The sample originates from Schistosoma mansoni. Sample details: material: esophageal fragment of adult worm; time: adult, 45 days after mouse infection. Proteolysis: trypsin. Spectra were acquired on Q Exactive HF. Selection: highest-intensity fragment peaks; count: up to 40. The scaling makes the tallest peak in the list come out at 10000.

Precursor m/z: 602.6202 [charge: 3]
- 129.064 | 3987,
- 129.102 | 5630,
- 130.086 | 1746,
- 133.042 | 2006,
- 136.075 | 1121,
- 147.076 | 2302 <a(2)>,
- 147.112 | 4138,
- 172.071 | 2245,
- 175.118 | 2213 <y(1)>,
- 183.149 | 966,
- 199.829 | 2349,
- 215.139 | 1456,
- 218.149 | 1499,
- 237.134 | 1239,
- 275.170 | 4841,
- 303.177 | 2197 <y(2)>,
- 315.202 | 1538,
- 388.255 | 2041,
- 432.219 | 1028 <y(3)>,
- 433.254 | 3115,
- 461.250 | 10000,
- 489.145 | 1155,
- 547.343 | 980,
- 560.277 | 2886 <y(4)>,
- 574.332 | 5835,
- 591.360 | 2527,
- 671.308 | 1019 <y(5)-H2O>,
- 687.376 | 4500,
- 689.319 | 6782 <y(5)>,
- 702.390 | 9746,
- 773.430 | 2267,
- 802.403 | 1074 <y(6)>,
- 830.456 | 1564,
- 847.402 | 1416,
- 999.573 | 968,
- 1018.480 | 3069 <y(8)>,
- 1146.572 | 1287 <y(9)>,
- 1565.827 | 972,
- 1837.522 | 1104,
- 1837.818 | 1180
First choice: SSDEQLKDTIEQEQR (secure, 99%)
Modifications: none | Chemical formula: C72H120N22O32 | Monoisotopic mass: 1804.8439 Da | Bonds covered: 8 of 14 | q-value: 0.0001 | Source protein: SWI/SNF complex-related (A0A3Q0KQ42) | Taxon: Schistosoma mansoni | Neutral mass: 1804.839 Da | Residues whose order the peaks leave open: S1-L6, D8-T9